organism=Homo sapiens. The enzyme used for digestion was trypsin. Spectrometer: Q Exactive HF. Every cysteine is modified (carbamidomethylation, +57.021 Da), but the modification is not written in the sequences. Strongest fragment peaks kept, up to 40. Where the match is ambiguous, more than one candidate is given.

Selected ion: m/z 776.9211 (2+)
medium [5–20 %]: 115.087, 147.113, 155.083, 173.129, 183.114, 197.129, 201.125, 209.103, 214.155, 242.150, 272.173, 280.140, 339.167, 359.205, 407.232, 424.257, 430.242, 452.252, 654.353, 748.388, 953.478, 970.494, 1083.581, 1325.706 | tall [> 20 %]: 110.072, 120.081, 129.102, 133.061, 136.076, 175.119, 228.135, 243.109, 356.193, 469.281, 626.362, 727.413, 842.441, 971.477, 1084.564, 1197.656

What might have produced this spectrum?
INQLLQ[+0.9840]DTPVASPR (very strong, 98%)

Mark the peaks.
175.119 (y1), 197.129 (PV internal), 214.155 (QL-CO internal), 228.135 (b2), 242.150 (QL internal), 243.109 (NQ internal), 272.173 (y2), 339.167 (b3-NH3), 356.193 (b3), 359.205 (y3), 430.242 (y4), 452.252 (b4-NH3), 469.281 (b4), 626.362 (y6), 654.353 (y12-H2O++), 727.413 (y7), 842.441 (y8), 953.478 (y9-H2O), 971.477 (y9), 1084.564 (y10), 1197.656 (y11), 1325.706 (y12)

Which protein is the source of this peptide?
Laminin subunit alpha-3 (LAMA3, Q16787), residues 2952 to 2965.

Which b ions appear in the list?
b2, b3 and b4.